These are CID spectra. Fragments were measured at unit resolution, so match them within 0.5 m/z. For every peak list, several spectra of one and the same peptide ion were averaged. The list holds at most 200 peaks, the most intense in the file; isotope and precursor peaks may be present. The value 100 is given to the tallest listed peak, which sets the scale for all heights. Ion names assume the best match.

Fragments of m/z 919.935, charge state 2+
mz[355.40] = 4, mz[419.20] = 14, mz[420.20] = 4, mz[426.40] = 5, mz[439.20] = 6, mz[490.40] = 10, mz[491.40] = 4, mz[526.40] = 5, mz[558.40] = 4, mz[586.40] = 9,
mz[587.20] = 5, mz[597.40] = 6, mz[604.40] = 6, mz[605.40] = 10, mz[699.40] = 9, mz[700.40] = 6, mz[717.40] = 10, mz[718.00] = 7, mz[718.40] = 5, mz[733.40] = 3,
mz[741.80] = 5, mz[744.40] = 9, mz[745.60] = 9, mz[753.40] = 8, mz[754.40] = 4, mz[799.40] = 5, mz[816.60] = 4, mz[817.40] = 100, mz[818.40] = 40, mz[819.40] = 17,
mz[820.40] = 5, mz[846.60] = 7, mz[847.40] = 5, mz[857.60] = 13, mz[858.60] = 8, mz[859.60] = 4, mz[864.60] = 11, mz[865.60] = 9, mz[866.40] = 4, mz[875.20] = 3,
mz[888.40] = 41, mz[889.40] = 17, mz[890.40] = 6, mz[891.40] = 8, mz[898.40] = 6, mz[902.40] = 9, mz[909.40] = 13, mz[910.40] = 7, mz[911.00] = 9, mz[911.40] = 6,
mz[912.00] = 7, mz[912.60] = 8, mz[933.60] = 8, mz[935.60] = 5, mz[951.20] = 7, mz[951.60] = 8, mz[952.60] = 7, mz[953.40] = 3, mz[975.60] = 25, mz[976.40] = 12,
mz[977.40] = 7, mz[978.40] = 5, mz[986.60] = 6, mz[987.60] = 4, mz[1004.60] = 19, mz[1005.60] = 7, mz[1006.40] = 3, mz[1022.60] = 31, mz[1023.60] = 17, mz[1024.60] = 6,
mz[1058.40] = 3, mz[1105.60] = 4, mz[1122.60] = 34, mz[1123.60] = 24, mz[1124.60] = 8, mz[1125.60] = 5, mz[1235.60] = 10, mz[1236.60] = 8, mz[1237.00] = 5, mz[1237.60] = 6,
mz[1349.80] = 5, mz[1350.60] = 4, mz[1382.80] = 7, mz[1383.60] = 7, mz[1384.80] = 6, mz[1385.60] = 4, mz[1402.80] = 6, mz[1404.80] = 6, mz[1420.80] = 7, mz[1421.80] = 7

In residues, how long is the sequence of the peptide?
Its length is 16 residues.

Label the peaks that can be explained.
y3 = 419.20 | y4 = 490.40 | y5 = 605.40 | y7 = 817.40 | y8 = 888.40 | y9 = 975.60 | y10 = 1122.60 | y11 = 1235.60 | y12 = 1382.80 | b5 = 604.40 | b6 = 717.40 | b7 = 864.60 | b8 = 951.60 | b9 = 1022.60 | b12 = 1349.80 | b13 = 1420.80 | y7-18 = 799.40 | y10-17 = 1105.60 | b4-18 = 439.20 | b5-18 = 586.40 | b6-18 = 699.40 | b8-18 = 933.60 | b9-18 = 1004.60 | b13-18 = 1402.80 | p-18^2 = 911.00 | y3+i = 420.20 | y7+i = 818.40 | y8+i = 889.40 | y9+i = 976.40 | b9-18+i = 1005.60 | b9+i = 1023.60 | y10+i = 1123.60 | y11+i = 1236.60 | b13+i = 1421.80

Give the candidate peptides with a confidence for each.
1. EDLVFIFSAPDDAPM(+15.99)R | almost certain

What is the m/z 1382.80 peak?
m/z 1382.80 is labelled y12, which refers to the last 12 residues (FIFSAPDDAPMR), charge 1+.

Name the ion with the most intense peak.
You are looking at y7 at m/z 817.40, which corresponds to the last 7 residues (PDDAPMR), charge 1+.

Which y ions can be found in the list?
y3, y4, y5, y7, y8, y9, y10, y11 and y12.